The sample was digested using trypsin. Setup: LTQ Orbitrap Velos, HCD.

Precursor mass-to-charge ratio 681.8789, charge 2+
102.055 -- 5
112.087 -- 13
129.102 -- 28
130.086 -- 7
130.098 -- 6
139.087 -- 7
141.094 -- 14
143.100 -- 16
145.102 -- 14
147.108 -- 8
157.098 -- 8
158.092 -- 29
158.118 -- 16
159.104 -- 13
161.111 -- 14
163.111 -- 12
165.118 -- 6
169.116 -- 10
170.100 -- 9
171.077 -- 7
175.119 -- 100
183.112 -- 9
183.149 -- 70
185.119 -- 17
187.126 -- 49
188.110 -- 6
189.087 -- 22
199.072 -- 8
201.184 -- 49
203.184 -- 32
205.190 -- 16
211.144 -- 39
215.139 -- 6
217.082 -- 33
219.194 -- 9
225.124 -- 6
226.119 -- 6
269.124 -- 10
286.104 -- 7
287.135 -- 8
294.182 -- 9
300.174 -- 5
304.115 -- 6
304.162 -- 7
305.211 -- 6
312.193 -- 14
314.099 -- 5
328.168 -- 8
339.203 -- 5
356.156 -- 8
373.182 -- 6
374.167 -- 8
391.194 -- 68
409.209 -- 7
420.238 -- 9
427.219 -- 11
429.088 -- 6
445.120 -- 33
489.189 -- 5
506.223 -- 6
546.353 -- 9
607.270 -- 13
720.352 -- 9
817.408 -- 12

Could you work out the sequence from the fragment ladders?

With m/z 681.8789 and charge 2+, the precursor has a neutral mass of 1361.743 Da.

Here is the y series, read from the C-terminus and starting from water plus a proton (19.018):
y1 175.119: +156.101 = R
y2 304.162: +129.043 = E
y3 391.194: +87.032 = S
y4 506.223: +115.029 = D
y5 607.270: +101.047 = T
y6 720.352: +113.082 = L/I
y7 817.408: +97.056 = P
Subtract the last y ion from the whole peptide (MH+): 545.34 = a gap of unknown composition

Putting the steps together: <gap 545.34>PLTDSER. This is not a full sequence. I and L are not distinguished.

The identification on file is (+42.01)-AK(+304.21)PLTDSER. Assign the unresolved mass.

- (+42.01)-AK(+304.21): calculated 545.348, observed 545.34
The whole peptide comes to 1361.746 Da, against 1361.743 measured.

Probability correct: 99%
Peaks accounted for: immonium E (102.055), immonium R-NH3 (112.087), y1-NH3 (158.092), y1 (175.119), int(TDS-H2O) (286.104), y2-NH3 (287.135), int(PLT-H2O) (294.182), int(TDS) (304.115), y2 (304.162), cleaved tag (305.211), int(PLT) (312.193), y3-H2O (373.182), y3-NH3 (374.167), y3 (391.194), y7²⁺ (409.209), int(PLTD) (427.219), y4-NH3 (489.189), y4 (506.223), b2 (546.353), y5 (607.270), y6 (720.352), y7 (817.408)